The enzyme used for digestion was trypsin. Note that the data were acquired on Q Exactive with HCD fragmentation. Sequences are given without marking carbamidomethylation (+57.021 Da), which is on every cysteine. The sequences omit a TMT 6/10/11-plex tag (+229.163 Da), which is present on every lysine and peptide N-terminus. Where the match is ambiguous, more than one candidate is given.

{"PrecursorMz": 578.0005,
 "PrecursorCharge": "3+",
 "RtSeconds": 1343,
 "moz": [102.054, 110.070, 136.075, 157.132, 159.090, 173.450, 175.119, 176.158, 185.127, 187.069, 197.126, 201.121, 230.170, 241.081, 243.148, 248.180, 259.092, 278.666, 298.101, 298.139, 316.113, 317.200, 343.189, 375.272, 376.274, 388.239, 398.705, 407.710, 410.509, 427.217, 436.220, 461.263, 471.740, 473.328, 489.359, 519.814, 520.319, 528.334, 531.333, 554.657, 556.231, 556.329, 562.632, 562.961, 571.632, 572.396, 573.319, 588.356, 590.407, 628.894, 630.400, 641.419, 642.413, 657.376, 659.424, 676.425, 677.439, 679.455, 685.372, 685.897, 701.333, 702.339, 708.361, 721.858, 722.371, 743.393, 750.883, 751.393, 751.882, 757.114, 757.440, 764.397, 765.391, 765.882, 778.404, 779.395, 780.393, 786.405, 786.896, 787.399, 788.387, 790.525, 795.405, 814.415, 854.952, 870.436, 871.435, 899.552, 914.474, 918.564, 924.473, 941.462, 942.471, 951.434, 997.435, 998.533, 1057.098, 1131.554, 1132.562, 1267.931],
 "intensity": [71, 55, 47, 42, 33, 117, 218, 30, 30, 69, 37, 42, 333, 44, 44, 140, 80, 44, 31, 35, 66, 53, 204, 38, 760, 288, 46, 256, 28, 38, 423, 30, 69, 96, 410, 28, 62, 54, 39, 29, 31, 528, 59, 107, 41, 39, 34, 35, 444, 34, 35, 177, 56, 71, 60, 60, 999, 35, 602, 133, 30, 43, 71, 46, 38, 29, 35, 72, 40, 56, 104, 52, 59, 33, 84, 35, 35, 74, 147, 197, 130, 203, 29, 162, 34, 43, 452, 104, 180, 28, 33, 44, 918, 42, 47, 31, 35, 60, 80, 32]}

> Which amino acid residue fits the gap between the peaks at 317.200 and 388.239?
Taking the difference yields 71.039, in agreement with alanine (A), residue mass 71.037.

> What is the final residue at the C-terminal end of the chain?
Lysine, i.e. K.

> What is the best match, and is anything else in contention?
SAPAEEGAISTLK, 99%

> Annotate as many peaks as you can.
677.439 → y4
942.471 → b8
376.274 → y1
685.372 → b5
556.329 → b4
871.435 → b7
590.407 → y3
489.359 → y2
230.170 → cleaved tag
388.239 → b2
790.525 → y5
914.474 → a8
814.415 → b6
259.092 → internal EE
657.376 → a5
102.054 → Imm-E
187.069 → internal EG
316.113 → internal EEG
659.424 → y4-H2O
528.334 → a4
317.200 → b1
241.081 → internal EE-H2O
157.132 → internal AI-CO
201.121 → internal IS
572.396 → y3-H2O
298.139 → internal PAE
298.101 → internal EEG-H2O
185.127 → internal AI